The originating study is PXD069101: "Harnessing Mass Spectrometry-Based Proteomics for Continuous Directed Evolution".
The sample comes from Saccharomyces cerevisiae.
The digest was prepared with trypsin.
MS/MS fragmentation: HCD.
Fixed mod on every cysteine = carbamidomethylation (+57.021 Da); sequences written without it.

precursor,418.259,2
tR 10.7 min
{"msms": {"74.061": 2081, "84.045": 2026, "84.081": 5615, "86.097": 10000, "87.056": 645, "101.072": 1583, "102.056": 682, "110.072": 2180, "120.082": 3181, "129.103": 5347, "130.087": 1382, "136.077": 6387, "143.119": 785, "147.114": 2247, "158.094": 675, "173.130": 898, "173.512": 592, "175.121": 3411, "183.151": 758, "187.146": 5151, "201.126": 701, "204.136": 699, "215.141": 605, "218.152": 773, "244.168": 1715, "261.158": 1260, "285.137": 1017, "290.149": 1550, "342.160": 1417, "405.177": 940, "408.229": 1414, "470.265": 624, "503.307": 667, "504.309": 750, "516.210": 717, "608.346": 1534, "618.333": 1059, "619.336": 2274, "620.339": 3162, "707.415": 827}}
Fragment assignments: y1 = 147.11, y2 = 204.14, y3 = 261.16, y4 = 408.23, y6 = 608.35, y7 = 707.42, y1-H2O = 129.10, y1-NH3 = 130.09, imm K-NH3 = 84.08, imm L/I = 86.10, imm F = 120.08
Hits:
#1 KVSIFGGK (prob. 0.99)
Elemental formula: C39H66N10O10
Theoretical neutral mass: 834.4963 Da
Explained intensity: 42%
Species: Saccharomyces cerevisiae
Neutral mass: 834.503 Da
Order taken from the database: S3-I4